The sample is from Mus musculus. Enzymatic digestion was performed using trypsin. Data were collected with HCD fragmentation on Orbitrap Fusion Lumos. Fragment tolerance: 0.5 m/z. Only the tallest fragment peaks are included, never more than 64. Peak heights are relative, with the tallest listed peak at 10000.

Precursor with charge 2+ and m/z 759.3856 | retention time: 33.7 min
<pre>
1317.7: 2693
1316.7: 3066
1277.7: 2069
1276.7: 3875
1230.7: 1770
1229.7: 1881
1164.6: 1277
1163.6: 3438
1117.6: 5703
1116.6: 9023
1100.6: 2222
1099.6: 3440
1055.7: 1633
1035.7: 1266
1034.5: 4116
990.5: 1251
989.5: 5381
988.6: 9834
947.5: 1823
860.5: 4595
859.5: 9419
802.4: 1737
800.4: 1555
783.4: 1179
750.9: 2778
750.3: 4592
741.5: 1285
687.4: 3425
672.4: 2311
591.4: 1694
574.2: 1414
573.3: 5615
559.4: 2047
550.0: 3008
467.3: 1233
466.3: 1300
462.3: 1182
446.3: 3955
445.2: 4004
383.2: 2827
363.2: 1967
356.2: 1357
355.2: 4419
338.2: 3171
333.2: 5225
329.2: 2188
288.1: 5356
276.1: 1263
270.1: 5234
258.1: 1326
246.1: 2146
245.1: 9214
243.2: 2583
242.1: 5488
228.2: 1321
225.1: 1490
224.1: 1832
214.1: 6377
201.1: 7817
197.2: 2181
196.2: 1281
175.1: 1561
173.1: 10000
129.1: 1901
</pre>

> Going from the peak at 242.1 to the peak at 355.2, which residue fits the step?
For a gap of 113.1, the match is leucine or isoleucine (L/I), with residue mass 113.1.

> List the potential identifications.
QLLESFQVKPCPE
Est. probability: 99%

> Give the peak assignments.
245.1 y2; 445.2 y4; 573.3 y5; 672.4 y6; 800.4 y7; 947.5 y8; 1034.5 y9; 1163.6 y10; 1276.7 y11; 242.1 b2; 355.2 b3; 783.4 y7-NH3; 224.1 b2-H2O; 338.2 b3-NH3; 466.3 b4-H2O; 1055.7 b9-H2O; 214.1 a2; 750.3 prec-H2O++; 356.2 b3 M+1; 574.2 y5 M+1; 1035.7 y9 M+1; 1164.6 y10 M+1; 1277.7 y11 M+1

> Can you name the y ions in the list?
y2, y4, y5, y6, y7, y8, y9, y10 and y11.

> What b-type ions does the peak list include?
b2 and b3.

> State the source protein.
CD9 antigen (Cd9, P40240), residues 169 to 181.

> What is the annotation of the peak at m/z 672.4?
It is y6 at m/z 672.4: the last 6 residues (VKPCPE), charge 1+.